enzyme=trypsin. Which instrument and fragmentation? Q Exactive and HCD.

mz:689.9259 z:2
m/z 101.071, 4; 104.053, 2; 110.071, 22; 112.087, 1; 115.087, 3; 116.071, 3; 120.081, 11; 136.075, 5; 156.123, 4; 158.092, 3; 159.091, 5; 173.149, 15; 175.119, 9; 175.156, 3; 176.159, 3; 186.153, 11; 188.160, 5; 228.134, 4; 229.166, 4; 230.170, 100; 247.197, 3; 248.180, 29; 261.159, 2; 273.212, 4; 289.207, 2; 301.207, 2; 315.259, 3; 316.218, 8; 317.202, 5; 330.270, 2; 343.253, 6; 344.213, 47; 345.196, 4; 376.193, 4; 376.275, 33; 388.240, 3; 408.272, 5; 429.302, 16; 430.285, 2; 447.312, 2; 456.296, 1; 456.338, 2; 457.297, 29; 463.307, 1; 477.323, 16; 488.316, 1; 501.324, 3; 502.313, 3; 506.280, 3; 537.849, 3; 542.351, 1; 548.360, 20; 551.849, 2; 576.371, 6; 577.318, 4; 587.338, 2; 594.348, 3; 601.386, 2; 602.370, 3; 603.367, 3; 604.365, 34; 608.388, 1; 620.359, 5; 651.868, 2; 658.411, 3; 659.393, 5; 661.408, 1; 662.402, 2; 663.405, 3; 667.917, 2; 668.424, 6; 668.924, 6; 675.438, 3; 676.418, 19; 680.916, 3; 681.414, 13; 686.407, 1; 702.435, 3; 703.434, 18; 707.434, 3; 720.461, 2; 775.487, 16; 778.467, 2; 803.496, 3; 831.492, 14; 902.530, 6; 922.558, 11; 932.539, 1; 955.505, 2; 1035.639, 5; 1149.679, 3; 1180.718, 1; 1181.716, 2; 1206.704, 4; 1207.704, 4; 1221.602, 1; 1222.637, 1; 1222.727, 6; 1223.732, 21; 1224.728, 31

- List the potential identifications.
  - [+229.1629]-NLFVQATK[+229.1629]	0.99

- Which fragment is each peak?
  m/z 101.07: immonium Q
m/z 120.08: immonium F
m/z 228.13: int VQ
m/z 230.17: whole tag
m/z 261.16: int LF
m/z 316.22: a(1)
m/z 344.21: b(1)
m/z 376.28: y(1)
m/z 429.30: a(2)
m/z 457.30: b(2)
m/z 477.32: y(2)
m/z 548.36: y(3)
m/z 576.37: a(3)
m/z 587.34: b(3)-NH3
m/z 604.37: b(3)
m/z 658.41: y(4)-H2O
m/z 659.39: y(4)-NH3
m/z 675.44: a(4)
m/z 676.42: y(4)
m/z 680.92: precursor-H2O++
m/z 681.41: precursor-NH3++
m/z 686.41: b(4)-NH3
m/z 703.43: b(4)
m/z 775.49: y(5)
m/z 803.50: a(5)
m/z 831.49: b(5)
m/z 902.53: b(6)
m/z 922.56: y(6)
m/z 1035.64: y(7)

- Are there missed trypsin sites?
  Zero.

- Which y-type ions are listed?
  y1, y2, y3, y4, y5, y6 and y7.

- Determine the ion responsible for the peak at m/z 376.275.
  The identity of the m/z 376.275 peak is y(1): the last residue (K), charge 1+.

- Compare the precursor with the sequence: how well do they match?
  Against the calculated m/z of 689.9266, the error is -1.0 ppm.